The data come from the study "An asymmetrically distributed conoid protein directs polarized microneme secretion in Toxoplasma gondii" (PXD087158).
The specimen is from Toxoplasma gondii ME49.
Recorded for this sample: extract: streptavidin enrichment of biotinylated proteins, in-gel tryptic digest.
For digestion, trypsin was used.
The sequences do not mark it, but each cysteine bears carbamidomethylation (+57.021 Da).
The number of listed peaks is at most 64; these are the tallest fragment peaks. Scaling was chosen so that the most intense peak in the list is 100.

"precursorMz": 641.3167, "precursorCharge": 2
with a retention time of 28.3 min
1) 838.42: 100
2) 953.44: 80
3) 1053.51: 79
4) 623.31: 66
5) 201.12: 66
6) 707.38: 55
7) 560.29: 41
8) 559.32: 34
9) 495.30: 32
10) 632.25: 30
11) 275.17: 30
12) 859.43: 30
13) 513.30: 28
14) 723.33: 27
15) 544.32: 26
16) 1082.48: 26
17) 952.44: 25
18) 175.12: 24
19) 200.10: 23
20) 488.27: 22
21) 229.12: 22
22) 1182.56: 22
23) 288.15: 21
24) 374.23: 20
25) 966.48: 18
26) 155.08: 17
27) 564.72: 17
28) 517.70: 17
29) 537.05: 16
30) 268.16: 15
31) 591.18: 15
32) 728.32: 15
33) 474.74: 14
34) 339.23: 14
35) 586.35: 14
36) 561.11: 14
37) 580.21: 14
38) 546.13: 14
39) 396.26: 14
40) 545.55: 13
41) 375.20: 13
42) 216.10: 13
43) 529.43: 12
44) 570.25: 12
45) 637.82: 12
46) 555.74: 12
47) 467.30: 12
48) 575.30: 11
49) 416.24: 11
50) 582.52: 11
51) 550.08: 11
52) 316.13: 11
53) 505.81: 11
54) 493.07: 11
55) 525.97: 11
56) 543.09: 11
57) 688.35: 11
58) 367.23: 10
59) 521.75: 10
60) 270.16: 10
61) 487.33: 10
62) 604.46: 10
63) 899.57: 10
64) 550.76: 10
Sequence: VESQMYQQLR
Conf.: 99%
Modified residues: none; Theoretical neutral mass: 1280.6183 Da; Intensity explained: 29%; Backbone bonds with an ion: 7 of 9; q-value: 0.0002; Taxon: Toxoplasma gondii; Measured neutral mass: 1280.619 Da; Order taken from the database: Q7-L9
Fragment matches: 175.12: y1 +R, 544.32: y4 +QQL, 707.38: y5 +Y, 838.42: y6 +M, 966.48: y7 +Q, 1053.51: y8 +S, 1182.56: y9 +E, 229.12: b2 +VE, 201.12: a2
Apparently also in the isolation window: AGAEDDYALAER (2+, m/z 640.79): 200.10: b3, 375.20: y3, 559.32: y5, 952.44: y8